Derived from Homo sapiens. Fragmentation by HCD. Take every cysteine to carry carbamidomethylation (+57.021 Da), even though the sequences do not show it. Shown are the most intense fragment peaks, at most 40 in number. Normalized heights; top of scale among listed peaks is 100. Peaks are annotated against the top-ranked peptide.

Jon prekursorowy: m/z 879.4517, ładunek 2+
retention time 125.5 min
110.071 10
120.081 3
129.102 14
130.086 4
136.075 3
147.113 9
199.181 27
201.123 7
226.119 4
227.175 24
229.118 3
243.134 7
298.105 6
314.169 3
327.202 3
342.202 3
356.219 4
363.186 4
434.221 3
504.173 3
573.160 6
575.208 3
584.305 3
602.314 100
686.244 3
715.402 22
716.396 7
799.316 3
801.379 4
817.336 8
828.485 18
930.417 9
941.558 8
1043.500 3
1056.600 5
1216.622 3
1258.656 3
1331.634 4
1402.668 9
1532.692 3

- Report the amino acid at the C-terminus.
  K (lysine).

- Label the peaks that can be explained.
  147.113,y1 +K
363.186,y3 +SE
434.221,y4 +A
602.314,y6 +PA
715.402,y7 +I
828.485,y8 +L
941.558,y9 +I
1056.600,y10 +D
1216.622,y11 +C
1331.634,y12 +D
1402.668,y13 +A
227.175,b2 +IL
356.219,b3 +E
817.336,b7
930.417,b8 +I
1043.500,b9 +L
129.102,y1-H2O
130.086,y1-NH3
584.305,y6-H2O
799.316,b7-H2O
199.181,a2
201.123,int. DI-CO
229.118,int. DI
243.134,int. LE
314.169,int. LEA
342.202,int. DIL
504.173,int. DCDI

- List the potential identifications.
  ILEADCDILIPAASEK
Conf.: 99%

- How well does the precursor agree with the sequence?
  The mass error is -1.6 ppm, as the calculated m/z is 879.4531.

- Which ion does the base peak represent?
  Ion: y6. m/z: 602.314. Corresponds to the last 6 residues (PAASEK), charge 1+.

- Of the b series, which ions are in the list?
  b2, b3, b7, b8 and b9.